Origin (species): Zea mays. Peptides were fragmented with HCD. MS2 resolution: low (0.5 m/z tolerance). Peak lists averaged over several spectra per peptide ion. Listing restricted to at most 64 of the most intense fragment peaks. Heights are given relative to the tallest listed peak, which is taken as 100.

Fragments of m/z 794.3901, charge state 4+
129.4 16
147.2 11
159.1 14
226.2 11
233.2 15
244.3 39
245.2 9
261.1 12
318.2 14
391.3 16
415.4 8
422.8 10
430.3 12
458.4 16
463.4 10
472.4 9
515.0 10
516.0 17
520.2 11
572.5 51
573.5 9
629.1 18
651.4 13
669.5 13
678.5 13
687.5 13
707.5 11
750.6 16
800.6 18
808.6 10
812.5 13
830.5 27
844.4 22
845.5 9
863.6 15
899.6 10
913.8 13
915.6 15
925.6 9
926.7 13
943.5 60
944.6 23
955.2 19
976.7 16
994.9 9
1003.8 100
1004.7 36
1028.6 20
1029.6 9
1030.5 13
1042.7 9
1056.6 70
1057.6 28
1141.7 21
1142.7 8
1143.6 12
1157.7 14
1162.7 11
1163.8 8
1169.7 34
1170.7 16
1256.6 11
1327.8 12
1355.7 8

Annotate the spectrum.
[(147.2, "y_1"), (159.1, "imm W"), (226.2, "y_2-H2O"), (244.3, "y_2"), (391.3, "y_3"), (472.4, "b_9++"), (651.4, "y_5"), (707.5, "y_11++ or y_17+++"), (750.6, "y_6"), (812.5, "b_8-H2O"), (830.5, "b_8"), (863.6, "y_7"), (915.6, "a_9"), (925.6, "b_9-H2O"), (926.7, "y_14++"), (943.5, "b_9"), (944.6, "b_9 iso1"), (955.2, "y_15++"), (976.7, "y_8"), (1003.8, "y_16++"), (1028.6, "a_10"), (1056.6, "b_10"), (1057.6, "b_10 iso1"), (1141.7, "a_11"), (1162.7, "y_9"), (1163.8, "y_9 iso1"), (1169.7, "b_11"), (1170.7, "b_11 iso1")]

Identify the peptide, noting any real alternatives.
AGGEERETILLPGC(cam)DYNHWLIVMEFPK
Certainty: confident, 99%

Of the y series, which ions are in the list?
y1, y2, y3, y5, y6, y7, y8, y9, y14, y15 and y16.

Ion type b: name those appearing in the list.
b8, b9, b10 and b11.

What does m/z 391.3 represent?
Ion: y_3. m/z: 391.3. Corresponds to the last 3 residues (FPK), charge 1+.